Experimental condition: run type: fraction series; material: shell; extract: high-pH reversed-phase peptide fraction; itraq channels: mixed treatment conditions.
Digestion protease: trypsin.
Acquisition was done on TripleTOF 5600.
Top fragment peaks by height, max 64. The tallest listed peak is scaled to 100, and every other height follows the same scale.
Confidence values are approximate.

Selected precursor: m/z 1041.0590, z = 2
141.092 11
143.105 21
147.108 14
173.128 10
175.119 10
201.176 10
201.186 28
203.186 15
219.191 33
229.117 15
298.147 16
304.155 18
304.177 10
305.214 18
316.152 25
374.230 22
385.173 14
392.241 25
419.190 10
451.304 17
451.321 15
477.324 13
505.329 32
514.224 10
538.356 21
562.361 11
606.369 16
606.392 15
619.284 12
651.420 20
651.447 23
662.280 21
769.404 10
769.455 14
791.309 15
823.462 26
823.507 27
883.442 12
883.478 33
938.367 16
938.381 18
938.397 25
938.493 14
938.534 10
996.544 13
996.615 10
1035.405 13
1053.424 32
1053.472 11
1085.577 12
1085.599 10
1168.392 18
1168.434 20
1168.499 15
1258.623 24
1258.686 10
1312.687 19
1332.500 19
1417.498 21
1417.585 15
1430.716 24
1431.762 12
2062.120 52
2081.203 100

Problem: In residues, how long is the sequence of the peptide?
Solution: The peptide has 13 residues.

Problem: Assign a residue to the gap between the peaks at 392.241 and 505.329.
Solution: gap=113.088; residue=leucine or isoleucine (L/I); residue mass=113.084

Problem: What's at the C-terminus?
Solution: Lysine [K].

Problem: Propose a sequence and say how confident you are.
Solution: (itraq8)-SITYNLFDGDISK(itraq8) (confidence 99%)

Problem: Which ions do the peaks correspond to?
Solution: 305.214 [tag ion], 316.152 [internal DIS], 392.241 [b1], 451.321 [y1], 505.329 [b2], 538.356 [y2], 606.369 [b3], 651.447 [y3], 769.455 [b4], 883.478 [b5], 938.493 [y6], 1085.577 [y7], 1258.686 [b8], 1312.687 [y9], 1430.716 [b10]

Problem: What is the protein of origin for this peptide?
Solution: Bet v I/Major latex protein domain-containing protein (Ahy_A07g031745, A0A445C4W0), residues 82 to 94.

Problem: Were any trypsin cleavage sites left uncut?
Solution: Missed cleavages: none.